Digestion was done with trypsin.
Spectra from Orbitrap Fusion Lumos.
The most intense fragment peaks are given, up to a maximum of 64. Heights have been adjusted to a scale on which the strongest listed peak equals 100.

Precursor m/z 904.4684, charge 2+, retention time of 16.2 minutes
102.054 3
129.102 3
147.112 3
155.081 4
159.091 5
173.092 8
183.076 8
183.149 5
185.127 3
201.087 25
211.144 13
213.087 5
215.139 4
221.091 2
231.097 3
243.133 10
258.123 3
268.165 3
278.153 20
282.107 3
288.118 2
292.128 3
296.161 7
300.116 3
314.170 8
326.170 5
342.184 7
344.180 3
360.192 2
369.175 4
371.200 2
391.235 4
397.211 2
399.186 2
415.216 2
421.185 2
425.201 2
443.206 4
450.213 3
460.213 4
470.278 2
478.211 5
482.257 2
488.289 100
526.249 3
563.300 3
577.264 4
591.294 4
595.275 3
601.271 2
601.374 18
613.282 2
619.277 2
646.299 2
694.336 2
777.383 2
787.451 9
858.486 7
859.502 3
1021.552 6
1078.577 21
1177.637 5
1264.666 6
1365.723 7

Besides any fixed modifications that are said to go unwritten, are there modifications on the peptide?
Nope.

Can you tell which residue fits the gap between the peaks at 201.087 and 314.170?
It works out to 113.083, which fits leucine or isoleucine (L/I) (residue mass 113.084).

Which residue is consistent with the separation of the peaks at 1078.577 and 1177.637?
Gap: 99.060 | Match: valine (V) | Residue mass: 99.068

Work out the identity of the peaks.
{"147.112": "y1", "278.153": "y2", "391.235": "y3", "488.289": "y4", "601.374": "y5", "787.451": "y6", "858.486": "y7", "1021.552": "y8", "1078.577": "y9", "1177.637": "y10", "1264.666": "y11", "1365.723": "y12", "201.087": "b2", "314.170": "b3", "443.206": "b4", "129.102": "y1-H2O", "470.278": "y4-H2O", "183.076": "b2-H2O", "296.161": "b3-H2O", "425.201": "b4-H2O", "526.249": "b5-H2O", "613.282": "b6-H2O", "102.054": "a1", "173.092": "a2", "415.216": "a4", "183.149": "internal LP-CO", "185.127": "internal AL", "211.144": "internal LP", "213.087": "internal ET-H2O", "215.139": "internal LE-CO", "221.091": "internal GY", "231.097": "internal ET", "243.133": "internal LE", "258.123": "internal AW", "292.128": "internal GYA", "326.170": "internal LET-H2O", "342.184": "internal PLM", "344.180": "internal LET", "421.185": "internal YAW", "159.091": "W immonium"}

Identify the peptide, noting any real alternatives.
EALETSVGYAWLPLMK
Estimated confidence: high, 99%

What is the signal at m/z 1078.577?
m/z: 1078.577 | Ion: y9 | Description: the last 9 residues (GYAWLPLMK), charge 1+

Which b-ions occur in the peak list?
b2, b3 and b4.